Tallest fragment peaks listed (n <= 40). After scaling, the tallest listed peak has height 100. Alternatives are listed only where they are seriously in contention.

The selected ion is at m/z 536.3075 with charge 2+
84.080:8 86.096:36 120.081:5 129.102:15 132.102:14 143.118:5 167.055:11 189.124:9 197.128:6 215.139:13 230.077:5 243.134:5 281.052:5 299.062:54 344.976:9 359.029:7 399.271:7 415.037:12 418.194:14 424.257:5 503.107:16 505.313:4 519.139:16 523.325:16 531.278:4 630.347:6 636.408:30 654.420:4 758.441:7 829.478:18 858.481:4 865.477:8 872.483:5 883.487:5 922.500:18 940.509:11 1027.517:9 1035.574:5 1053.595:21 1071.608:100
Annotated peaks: 1071.61 -> p, 86.10 -> imm L/I, 636.41 -> b6-H2O, 922.50 -> b9-H2O, 829.48 -> y8, 523.33 -> b5-H2O, 418.19 -> y4, 132.10 -> y1, 215.14 -> a2, 940.51 -> b9, 189.12 -> y2, 865.48 -> b8-H2O, 84.08 -> imm K-NH3, 758.44 -> y7, 630.35 -> y6, 243.13 -> b2, 883.49 -> b8, 230.08 -> int ND, 424.26 -> b4-H2O, 654.42 -> b6, 531.28 -> y5
Sequence: ELAKVINDGL (0.99)
Modified residues: none
Elemental formula: C47H82N12O16
Mass error: +3.1 ppm
Bond coverage: 7 of 9

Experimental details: Organism(s): Homo sapiens. The sample: run type: fraction series; strain: SK-N-MC expressing HLA-A*02:01; material: cells; health: Ewing sarcoma; treatment: untreated; extract: HLA class I peptides (bb7.2 immunoprecipitation); fraction: 10. No protease digestion was performed before the peptides were measured. The instrument in this experiment was Orbitrap Fusion.